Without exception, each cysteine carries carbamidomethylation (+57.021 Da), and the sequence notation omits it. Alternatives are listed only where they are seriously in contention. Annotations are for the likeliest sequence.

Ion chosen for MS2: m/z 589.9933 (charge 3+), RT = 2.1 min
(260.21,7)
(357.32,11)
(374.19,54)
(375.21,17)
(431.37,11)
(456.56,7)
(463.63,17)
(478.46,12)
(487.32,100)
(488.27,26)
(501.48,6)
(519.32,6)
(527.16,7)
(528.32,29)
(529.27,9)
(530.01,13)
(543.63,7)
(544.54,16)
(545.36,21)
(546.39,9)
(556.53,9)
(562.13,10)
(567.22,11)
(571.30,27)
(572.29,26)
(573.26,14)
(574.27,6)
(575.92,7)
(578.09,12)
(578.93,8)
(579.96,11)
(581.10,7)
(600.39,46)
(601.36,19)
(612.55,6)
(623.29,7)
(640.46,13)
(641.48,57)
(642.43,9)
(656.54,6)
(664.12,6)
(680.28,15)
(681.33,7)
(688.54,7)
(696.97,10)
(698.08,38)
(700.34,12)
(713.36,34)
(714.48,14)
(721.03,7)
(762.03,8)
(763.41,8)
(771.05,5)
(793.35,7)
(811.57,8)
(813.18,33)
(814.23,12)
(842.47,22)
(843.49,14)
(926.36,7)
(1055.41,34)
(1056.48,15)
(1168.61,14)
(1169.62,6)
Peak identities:
260.21 y2
374.19 y3
487.32 y4
600.39 y5
713.36 y6
357.32 y6^2+
842.47 y7
478.46 y8^2+
721.03 y12^2+
700.34 b6
813.18 b7
926.36 b8
463.63 b8^2+
1055.41 b9
528.32 b9^2+
1168.61 b10
641.48 b11^2+
698.08 b12^2+
811.57 b14^2+
567.22 b5-18
519.32 b9-18^2+
575.92 b10-18^2+
375.21 y3 13C
488.27 y4 13C
601.36 y5 13C
714.48 y6 13C
814.23 b7 13C
843.49 y7 13C
1056.48 b9 13C
1169.62 b10 13C
First choice: (+42.01)-EGVQEDILEILLNLK
Estimated probability: 75%
Lower-ranked matches: another sequence or form (25%)
Observed mass: 1766.958 Da

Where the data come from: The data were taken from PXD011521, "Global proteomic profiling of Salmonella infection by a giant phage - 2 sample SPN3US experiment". The protease used was trypsin. The measurements were made on LTQ Orbitrap Velos. Fragment masses are of low resolution, good to about 0.5 m/z.